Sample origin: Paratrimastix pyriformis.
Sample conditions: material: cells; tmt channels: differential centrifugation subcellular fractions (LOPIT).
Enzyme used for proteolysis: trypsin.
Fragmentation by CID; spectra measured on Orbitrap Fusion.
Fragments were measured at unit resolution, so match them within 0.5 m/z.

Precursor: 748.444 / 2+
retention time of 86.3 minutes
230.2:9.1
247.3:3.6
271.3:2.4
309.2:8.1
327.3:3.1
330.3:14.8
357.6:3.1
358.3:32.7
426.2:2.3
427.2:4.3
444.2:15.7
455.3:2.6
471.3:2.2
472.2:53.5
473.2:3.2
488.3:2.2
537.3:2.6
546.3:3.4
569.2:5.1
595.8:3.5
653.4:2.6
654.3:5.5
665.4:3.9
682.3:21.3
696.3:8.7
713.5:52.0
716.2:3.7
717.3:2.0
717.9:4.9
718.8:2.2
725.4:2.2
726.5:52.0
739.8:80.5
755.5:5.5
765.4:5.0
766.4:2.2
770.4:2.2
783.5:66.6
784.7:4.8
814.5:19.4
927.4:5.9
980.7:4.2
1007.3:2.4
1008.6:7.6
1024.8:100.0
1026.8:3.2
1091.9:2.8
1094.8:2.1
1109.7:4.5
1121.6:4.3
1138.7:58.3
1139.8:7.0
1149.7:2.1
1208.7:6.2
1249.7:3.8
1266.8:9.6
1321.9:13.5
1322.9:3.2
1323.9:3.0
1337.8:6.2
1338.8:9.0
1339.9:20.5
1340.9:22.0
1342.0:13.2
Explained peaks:
1024.8 → y9
739.8 → parent-H2O^2+
783.5 → b5
1138.7 → y10
472.2 → b2
713.5 → y6
358.3 → b1
682.3 → b4
814.5 → y7
444.2 → a2
330.3 → a1
1321.9 → b10
1008.6 → b7
1139.8 → y10 13C
1208.7 → b9
755.5 → a5
569.2 → b3
765.4 → b5-H2O
1109.7 → b8
1121.6 → y10-NH3
980.7 → a7
665.4 → b4-NH3
1322.9 → b10 13C
473.2 → b2 13C
455.3 → b2-NH3
271.3 → y2-NH3
471.3 → y4-NH3
766.4 → b5-H2O 13C
488.3 → y4
Top hit: [TMT6plex]-QNPLTPQTVLR
Assignment confidence: very high, 99%
Modified residues: a TMT 6/10/11-plex tag on the N-terminus; Molecular formula: C63[13C]4H115N18[15N]O19; Calculated mass: 1494.8721 Da; Share of listed intensity explained: 71%; Bond coverage: 9 of 10; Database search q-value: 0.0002; Source protein: cysteine--tRNA ligase (PAPYR_3991, A0ABQ8UL42); Residues: 522-532; Order taken from the database: P6-Q7